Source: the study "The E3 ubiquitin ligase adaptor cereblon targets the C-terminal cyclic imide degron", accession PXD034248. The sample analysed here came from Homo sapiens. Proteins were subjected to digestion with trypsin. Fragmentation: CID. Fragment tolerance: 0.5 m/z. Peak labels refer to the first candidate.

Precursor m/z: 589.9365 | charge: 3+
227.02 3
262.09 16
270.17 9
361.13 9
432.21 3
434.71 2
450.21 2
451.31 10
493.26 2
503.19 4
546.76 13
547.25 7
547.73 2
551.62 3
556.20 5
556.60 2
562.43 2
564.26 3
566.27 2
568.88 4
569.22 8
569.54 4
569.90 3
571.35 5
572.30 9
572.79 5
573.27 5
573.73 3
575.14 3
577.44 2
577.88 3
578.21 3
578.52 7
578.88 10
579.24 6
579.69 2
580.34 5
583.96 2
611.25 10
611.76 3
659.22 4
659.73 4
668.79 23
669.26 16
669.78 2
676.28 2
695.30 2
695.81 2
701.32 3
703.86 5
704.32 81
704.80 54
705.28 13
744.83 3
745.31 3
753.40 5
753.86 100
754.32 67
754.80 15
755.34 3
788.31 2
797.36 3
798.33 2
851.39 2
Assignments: 451.31 [y(1)], 797.36 [y(4)], 546.76 [y(7)++], 611.25 [y(8)++], 668.79 [y(9)++], 704.32 [y(10)++], 753.86 [y(11)++], 262.09 [b(2)], 361.13 [b(3)], 432.21 [b(4)], 547.25 [b(5)], 676.28 [b(6)], 851.39 [y(5)-NH3], 798.33 [y(4) isotope]
Hits: {"TC(+57.02)VADESHAGC(+57.02)EK(+304.21)": "confident, 99%"}
Chemical formula: C64[13C]7H115N19[15N]2O27S2
Theoretical neutral mass: 1766.7888 Da
Error: -0.7 ppm
Cleavages seen: 7 of 12
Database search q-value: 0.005
Source protein: Albumin (ALB, P02769)
Residues: 76-88
Organism: Bos taurus
Measured neutral mass: 1766.788 Da
Order not shown by the fragments: T1-C2, S7-A9, G10-E12